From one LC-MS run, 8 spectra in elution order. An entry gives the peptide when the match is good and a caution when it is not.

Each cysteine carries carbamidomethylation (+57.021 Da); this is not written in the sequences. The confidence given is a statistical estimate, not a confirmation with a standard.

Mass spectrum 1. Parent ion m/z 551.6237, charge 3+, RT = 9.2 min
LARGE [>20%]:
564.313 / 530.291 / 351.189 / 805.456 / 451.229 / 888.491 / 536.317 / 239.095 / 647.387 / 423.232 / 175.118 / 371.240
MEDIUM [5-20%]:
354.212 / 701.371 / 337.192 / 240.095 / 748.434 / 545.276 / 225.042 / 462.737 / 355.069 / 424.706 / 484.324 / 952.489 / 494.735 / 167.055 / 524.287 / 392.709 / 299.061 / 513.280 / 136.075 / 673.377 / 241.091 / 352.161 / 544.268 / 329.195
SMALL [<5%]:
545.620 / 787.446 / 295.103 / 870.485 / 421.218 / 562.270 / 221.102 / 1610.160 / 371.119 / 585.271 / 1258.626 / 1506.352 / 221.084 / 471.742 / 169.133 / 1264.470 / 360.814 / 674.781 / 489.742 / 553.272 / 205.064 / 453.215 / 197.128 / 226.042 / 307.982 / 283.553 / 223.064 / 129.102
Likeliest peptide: HAE(me)VIHM(ox)GTYLPVR (confidence 0.85); alternatively something else (confidence 0.15)
Explained intensity: 76%
Bond coverage: 10 of 13
Measured neutral mass: 1651.849 Da
Peak labels: {"y1": 175.12, "y3": 371.24, "y4": 484.32, "y5": 647.39, "y6": 748.43, "y7": 805.46, "y8": 952.49, "y9++": 545.28, "b3": 352.16, "b4": 451.23, "b5": 564.31, "b6": 701.37, "b6++": 351.19, "b7++": 424.71, "b8++": 453.22, "b10++": 585.27, "y3-NH3": 354.21, "y7-H2O": 787.45, "y8-CH4SO": 888.49, "y9-CH4SO++": 513.28, "b9-H2O++": 494.74, "a4": 423.23, "a5": 536.32, "a6": 673.38, "parent-CH4SO+++": 530.29, "parent-H2O+++": 545.62, "PV-CO internal": 169.13, "PV internal": 197.13, "M(ox)G internal": 205.06, "immonium Y": 136.08}

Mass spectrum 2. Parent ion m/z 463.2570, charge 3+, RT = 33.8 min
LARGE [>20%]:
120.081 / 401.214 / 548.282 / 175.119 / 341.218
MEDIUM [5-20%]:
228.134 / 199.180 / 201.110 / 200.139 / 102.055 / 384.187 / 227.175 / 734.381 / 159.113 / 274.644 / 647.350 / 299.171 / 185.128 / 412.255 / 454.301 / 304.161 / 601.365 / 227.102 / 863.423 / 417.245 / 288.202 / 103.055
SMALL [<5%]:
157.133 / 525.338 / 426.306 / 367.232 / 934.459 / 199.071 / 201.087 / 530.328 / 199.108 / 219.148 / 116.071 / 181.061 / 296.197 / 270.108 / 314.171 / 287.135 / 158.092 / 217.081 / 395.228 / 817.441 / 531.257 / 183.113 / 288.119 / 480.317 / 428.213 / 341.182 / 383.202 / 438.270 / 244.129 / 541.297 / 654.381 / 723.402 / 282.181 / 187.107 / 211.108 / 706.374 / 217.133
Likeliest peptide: ILNLAESVFPER (confidence 0.75); alternatively something else (confidence 0.25)
Measured neutral mass: 1386.749 Da
Peak labels: {"y1": 175.12, "y2": 304.16, "y3": 401.21, "y3++": 201.11, "y4": 548.28, "y4++": 274.64, "y5": 647.35, "y6": 734.38, "y7": 863.42, "y8": 934.46, "b2": 227.18, "b3": 341.22, "b4": 454.30, "b5": 525.34, "b6": 654.38, "y1-NH3": 158.09, "y2-NH3": 287.14, "y3-H2O": 383.20, "y3-NH3": 384.19, "y4-NH3": 531.26, "b7-H2O": 723.40, "a2": 199.18, "a4": 426.31, "LA-CO internal": 157.13, "SV-CO internal": 159.11, "LA internal": 185.13, "SV internal": 187.11, "ES-H2O internal": 199.07, "PE-CO internal": 199.11, "LN-CO internal": 200.14, "AE internal": 201.09, "ES internal": 217.08, "PE internal": 227.10, "LN internal": 228.13, "AES-H2O internal": 270.11, "AES internal": 288.12, "NLA internal": 299.17, "LAE internal": 314.17, "LNLA internal": 412.26, "NLAE internal": 428.21, "immonium E": 102.06, "immonium F": 120.08}

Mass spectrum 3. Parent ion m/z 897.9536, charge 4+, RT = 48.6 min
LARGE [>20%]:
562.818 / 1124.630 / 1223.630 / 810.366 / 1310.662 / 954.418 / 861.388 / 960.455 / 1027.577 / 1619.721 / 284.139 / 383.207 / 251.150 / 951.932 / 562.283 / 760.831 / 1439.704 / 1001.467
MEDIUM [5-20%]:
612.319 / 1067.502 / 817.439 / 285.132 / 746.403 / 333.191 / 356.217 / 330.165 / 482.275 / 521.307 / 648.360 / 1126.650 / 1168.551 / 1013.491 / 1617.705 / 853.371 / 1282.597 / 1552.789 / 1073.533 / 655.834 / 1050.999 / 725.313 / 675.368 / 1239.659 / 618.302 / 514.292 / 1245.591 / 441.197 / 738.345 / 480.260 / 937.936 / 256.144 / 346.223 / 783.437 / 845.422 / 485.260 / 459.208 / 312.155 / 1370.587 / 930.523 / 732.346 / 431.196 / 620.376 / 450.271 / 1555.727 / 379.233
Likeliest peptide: HILGEAKEMDWHAVPWVVFTDPPLAAIGQTEK with an M+3 precursor (confidence 0.90)
Explained intensity: 33%
Bond coverage: 9 of 31
Measured neutral mass: 3587.785 Da (M+3 peak)
Peak labels: {"y5": 562.28, "y6": 675.37, "y7": 746.40, "y8": 817.44, "y9": 930.52, "y10": 1027.58, "y10++": 514.29, "y11": 1124.63, "y11++": 562.82, "y12": 1239.66, "b2": 251.15, "b3-H2O": 346.22, "PPLA internal": 379.23, "VPW internal": 383.21, "PPLAA internal": 450.27, "VPWV internal": 482.28}

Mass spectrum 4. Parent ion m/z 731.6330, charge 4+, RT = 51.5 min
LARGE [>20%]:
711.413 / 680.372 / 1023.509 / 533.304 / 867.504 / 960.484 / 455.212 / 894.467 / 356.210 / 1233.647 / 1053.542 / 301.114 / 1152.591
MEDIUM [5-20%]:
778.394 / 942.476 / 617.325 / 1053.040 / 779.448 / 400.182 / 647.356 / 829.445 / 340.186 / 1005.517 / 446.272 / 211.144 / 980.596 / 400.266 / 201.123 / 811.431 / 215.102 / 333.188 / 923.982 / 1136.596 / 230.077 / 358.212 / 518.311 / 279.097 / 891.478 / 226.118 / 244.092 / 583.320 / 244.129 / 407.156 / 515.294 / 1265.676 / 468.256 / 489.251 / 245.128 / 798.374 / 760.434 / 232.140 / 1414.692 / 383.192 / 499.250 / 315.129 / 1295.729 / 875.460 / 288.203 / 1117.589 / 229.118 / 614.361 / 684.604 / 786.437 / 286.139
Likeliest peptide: VAQDYIKPGVEVDDKIFNLMEMVIR with an M+1 precursor (confidence 0.90)
Explained intensity: 15%
Bond coverage: 10 of 24
Measured neutral mass: 2922.503 Da (M+1 peak)
Peak labels: {"y2": 288.20, "y4": 518.31, "y5": 647.36, "y6": 778.39, "y7": 891.48, "y8": 1005.52, "y9": 1152.59, "y10": 1265.68, "y18++": 1053.04, "y22+++": 875.46, "y18++ isotope": 1053.54}

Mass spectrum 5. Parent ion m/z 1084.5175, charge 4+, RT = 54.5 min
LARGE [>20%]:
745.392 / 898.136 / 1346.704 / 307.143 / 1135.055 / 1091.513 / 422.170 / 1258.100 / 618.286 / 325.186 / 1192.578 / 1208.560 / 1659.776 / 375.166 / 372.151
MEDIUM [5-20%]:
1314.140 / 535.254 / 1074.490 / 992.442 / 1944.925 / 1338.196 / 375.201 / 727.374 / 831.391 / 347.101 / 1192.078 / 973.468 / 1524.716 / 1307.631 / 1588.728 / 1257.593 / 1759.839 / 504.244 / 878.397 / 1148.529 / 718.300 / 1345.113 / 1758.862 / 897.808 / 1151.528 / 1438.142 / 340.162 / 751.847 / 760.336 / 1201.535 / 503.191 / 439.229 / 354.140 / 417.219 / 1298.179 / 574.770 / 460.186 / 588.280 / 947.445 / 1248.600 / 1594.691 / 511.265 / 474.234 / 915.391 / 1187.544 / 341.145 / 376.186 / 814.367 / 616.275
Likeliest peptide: FVQENPYNVGVDCAILMNPQVWVASGHVGGFSDPLIDCK with an M+2 precursor (confidence 0.98)
Explained intensity: 67%
Bond coverage: 23 of 38
Measured neutral mass: 4334.041 Da (M+2 peak)
Peak labels: {"y2": 307.14, "y3": 422.17, "y4": 535.25, "y6": 745.39, "y8": 947.45, "y8++": 474.23, "y10": 1151.53, "y11": 1208.56, "y12": 1307.63, "y15": 1588.73, "y16": 1659.78, "y17": 1758.86, "y18": 1944.93, "y21++": 1135.06, "y22++": 1192.08, "y23++": 1257.59, "y24++": 1314.14, "b3": 375.20, "b4": 504.24, "b5": 618.29, "b7": 878.40, "b8": 992.44, "b9": 1091.51, "b10": 1148.53, "y6-H2O": 727.37, "y23-H2O++": 1248.60, "b9-NH3": 1074.49, "PQV internal": 325.19, "NPQ internal": 340.16, "ENP internal": 341.15, "DCA internal": 347.10, "QEN-H2O internal": 354.14, "QEN internal": 372.15, "NPY internal": 375.17, "NPQV internal": 439.23, "DCAI internal": 460.19, "PQVW internal": 511.27, "y22++ isotope": 1192.58, "y23++ isotope": 1258.10}

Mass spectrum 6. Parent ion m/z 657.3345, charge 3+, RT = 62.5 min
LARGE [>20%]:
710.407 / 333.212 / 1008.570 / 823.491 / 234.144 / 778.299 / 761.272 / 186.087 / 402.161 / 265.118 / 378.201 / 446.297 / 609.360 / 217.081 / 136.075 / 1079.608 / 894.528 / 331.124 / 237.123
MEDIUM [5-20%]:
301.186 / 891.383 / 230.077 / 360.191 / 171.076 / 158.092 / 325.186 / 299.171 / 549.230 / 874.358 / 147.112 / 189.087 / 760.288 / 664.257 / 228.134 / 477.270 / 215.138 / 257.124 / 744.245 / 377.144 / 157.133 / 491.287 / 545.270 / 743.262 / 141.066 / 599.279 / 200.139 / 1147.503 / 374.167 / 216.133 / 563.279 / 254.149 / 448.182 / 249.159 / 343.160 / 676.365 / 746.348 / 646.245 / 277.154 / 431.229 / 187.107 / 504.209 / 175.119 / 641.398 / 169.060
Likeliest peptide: TDNAFN(deam)NIANAITYIVSK (confidence 0.90); alternatively TDNAFNN(deam)IANAITYIVSK (confidence 0.05)
Explained intensity: 85%
Bond coverage: 16 of 17
Measured neutral mass: 1968.982 Da
Peak labels under the best match: {"y1": 147.11, "y2": 234.14, "y3": 333.21, "y4": 446.30, "y5": 609.36, "y6": 710.41, "y7": 823.49, "y8": 894.53, "y9": 1008.57, "y10": 1079.61, "b2": 217.08, "b3": 331.12, "b4": 402.16, "b5": 549.23, "b6": 664.26, "b7": 778.30, "b8": 891.38, "b11": 1147.50, "y2-H2O": 216.13, "y4-NH3++": 215.14, "b6-H2O": 646.25, "b7-H2O": 760.29, "b7-NH3": 761.27, "b8-NH3": 874.36, "a2": 189.09, "a4": 374.17, "NA-CO internal": 158.09, "NA internal": 186.09, "VS internal": 187.11, "NI-CO internal": 200.14, "NI internal": 228.13, "DN internal": 230.08, "TY-CO internal": 237.12, "YI-CO internal": 249.16, "ANA internal": 257.12, "TY internal": 265.12, "YI internal": 277.15, "NIA internal": 299.17, "N(deam)NI internal": 343.16, "ITY-H2O internal": 360.19, "FN(deam)N internal": 377.14, "ITY internal": 378.20, "DNAF internal": 448.18, "TYIV internal": 477.27, "ITYI internal": 491.29, "immonium Y": 136.08}

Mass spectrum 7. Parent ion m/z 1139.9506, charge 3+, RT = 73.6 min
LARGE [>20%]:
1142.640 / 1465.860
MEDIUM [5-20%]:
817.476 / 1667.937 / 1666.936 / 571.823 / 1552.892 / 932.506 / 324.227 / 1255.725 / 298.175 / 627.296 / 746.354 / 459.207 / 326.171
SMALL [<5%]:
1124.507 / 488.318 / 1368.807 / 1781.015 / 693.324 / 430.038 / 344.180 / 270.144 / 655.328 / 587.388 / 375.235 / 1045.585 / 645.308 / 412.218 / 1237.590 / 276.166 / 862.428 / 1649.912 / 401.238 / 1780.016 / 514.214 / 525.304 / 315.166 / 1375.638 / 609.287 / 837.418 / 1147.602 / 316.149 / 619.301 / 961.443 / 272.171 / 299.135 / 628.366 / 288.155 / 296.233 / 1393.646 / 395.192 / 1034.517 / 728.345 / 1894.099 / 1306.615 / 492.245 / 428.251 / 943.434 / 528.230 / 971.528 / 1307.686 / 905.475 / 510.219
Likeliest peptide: TEIDSVTSQYLSSILINSPLIPLDTEVIVTR with an M+1 precursor (confidence 0.90); alternatively TEIDSVTSQYLSSILIN(deam)SPLIPLDTEVIVTR (confidence 0.05)
Explained intensity: 86%
Bond coverage: 21 of 30
Measured neutral mass: 3416.830 Da (M+1 peak)
Peak labels under the best match: {"y2": 276.17, "y3": 375.24, "y4": 488.32, "y5": 587.39, "y7": 817.48, "y8": 932.51, "y9": 1045.59, "y10": 1142.64, "y10++": 571.82, "y11": 1255.73, "y11++": 628.37, "y12": 1368.81, "y13": 1465.86, "y14": 1552.89, "y15": 1666.94, "y16": 1780.02, "b3": 344.18, "b4": 459.21, "b6": 645.31, "b7": 746.35, "b9": 961.44, "b10": 1124.51, "b11": 1237.59, "y15-NH3": 1649.91, "b3-H2O": 326.17, "b5-H2O": 528.23, "b6-H2O": 627.30, "b7-H2O": 728.35, "b9-H2O": 943.43, "b12-H2O": 1306.62, "b13-H2O": 1393.65, "SVT-H2O internal": 270.14, "SVT internal": 288.16, "SPL internal": 298.18, "NSP internal": 299.14, "INS internal": 315.17, "IDS internal": 316.15, "PLI internal": 324.23, "LSSI internal": 401.24, "INSP internal": 412.22, "LINS internal": 428.25, "SQYL internal": 492.25, "PLDTEV internal": 655.33, "y15 isotope": 1667.94, "y16 isotope": 1781.02}

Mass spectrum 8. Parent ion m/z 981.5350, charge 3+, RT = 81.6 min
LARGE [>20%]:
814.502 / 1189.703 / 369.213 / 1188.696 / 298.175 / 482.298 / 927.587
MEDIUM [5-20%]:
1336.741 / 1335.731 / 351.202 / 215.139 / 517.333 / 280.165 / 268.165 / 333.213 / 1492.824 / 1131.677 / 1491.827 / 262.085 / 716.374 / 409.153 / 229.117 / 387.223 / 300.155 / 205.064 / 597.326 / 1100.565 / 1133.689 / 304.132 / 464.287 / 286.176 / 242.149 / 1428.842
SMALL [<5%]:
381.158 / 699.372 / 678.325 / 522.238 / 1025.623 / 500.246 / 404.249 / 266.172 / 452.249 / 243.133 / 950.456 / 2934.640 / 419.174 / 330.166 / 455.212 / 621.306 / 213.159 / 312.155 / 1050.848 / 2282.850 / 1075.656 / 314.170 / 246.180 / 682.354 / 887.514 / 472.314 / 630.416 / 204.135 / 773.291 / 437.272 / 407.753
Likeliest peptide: ALTTITDLASMFALGVM(ox)GGFIPSILASVK with an M+2 precursor (confidence 0.99)
Explained intensity: 77%
Bond coverage: 14 of 28
Measured neutral mass: 2941.583 Da (M+2 peak)
Peak labels: {"y2": 246.18, "y3": 333.21, "y4": 404.25, "y5": 517.33, "y6": 630.42, "y8": 814.50, "y8++": 407.75, "y9": 927.59, "y11": 1131.68, "y12": 1188.70, "y13": 1335.73, "y15": 1491.83, "b3": 286.18, "b4": 387.22, "b7": 716.37, "b3-H2O": 268.17, "b4-H2O": 369.21, "b5-H2O": 482.30, "b11-H2O": 1100.57, "M(ox)G internal": 205.06, "LT internal": 215.14, "DL internal": 229.12, "ALG internal": 242.15, "M(ox)GG internal": 262.09, "IPS-H2O internal": 280.17, "IPS internal": 298.18, "DLA internal": 300.16, "GVM(ox) internal": 304.13, "ITD-H2O internal": 312.16, "ITD internal": 330.17, "M(ox)GGF internal": 409.15, "y12 isotope": 1189.70, "y13 isotope": 1336.74, "y15 isotope": 1492.82}

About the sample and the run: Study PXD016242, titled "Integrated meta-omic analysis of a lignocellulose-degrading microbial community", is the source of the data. Sample conditions: organism: SEM1b microbial consortium (Ruminiclostridium thermocellum, Coprothermobacter proteolyticus, Methanothermobacter thermautotrophicus and others); material: cells from culture; medium: spruce cellulose medium; time: 18 h. Protease used: trypsin. Instrument = Q Exactive; fragmentation = HCD.